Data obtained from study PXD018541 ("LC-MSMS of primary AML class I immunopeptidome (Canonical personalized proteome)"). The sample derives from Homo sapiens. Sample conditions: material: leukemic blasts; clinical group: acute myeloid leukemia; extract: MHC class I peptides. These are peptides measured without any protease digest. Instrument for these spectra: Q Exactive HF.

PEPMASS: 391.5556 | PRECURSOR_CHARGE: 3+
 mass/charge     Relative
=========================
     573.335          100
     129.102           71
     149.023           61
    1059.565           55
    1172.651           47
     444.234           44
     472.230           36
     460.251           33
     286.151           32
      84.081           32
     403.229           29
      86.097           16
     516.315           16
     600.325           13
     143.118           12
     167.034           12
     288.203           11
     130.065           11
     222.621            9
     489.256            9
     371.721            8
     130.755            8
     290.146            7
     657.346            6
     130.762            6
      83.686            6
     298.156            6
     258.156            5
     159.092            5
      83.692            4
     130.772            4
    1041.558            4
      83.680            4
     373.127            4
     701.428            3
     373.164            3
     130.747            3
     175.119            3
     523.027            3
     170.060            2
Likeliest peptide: REWKGIDRL
Reliability: secure
Elemental formula: C52H85N17O14 | Monoisotopic mass: 1171.6462 Da | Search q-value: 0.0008 | Protein's organism: Homo sapiens | Neutral mass: 1171.645 Da | Order taken from the database: R1-E2
Fragment matches: 84.081: imm(K-NH3), 86.097: imm(L/I), 159.092: imm(W), 258.156: a2+, 286.151: b2+, 288.203: y2+, 403.229: y3+, 444.234: a3+, 472.230: b3+, 516.315: y4+, 573.335: y5+, 600.325: b4+, 657.346: b5+, 701.428: y6+, 1041.558: b8+, 1172.651: precursor+